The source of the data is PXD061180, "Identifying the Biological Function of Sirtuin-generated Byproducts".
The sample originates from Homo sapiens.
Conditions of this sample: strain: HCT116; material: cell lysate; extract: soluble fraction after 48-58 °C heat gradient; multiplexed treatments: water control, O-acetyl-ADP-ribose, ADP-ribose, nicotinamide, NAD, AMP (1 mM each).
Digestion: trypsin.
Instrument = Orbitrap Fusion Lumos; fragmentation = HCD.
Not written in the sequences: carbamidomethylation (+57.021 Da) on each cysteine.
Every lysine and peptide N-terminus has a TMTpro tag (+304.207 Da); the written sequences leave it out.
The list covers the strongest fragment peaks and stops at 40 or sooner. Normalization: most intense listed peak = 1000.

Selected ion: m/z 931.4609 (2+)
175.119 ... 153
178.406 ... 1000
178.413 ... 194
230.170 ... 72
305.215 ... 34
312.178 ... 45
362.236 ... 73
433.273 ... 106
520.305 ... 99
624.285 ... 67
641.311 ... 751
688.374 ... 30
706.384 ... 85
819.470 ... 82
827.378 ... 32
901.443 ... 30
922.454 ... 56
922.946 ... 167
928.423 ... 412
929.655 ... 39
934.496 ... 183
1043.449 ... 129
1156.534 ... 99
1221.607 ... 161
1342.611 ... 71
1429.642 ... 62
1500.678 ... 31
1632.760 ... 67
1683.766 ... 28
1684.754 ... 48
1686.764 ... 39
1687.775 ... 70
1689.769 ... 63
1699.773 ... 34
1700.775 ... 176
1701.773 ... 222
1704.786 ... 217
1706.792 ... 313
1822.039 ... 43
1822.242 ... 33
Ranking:
  GASWIDTADGSANHR - 99%
Monoisotopic mass: 1860.9039 Da; Precursor mass error: +1.8 ppm; Explained intensity: 52%; Cleavages seen: 10 of 14; Protein match: Inactive C-alpha-formylglycine-generating enzyme 2 (SUMF2, Q8NBJ7); Protein positions: 254-268
Fragment matches:
* 175.12 = y1
* 305.22 = tag ion
* 312.18 = y2
* 362.24 = b1
* 433.27 = b2
* 520.31 = b3
* 624.29 = y6-NH3
* 641.31 = y6
* 688.37 = b4-H2O
* 706.38 = b4
* 819.47 = b5
* 827.38 = y8
* 922.45 = prec-H2O 2+
* 922.95 = prec-NH3 2+
* 928.42 = y9
* 934.50 = b6
* 1043.45 = y10
* 1156.53 = y11
* 1221.61 = b9
* 1342.61 = y12
* 1429.64 = y13
* 1500.68 = y14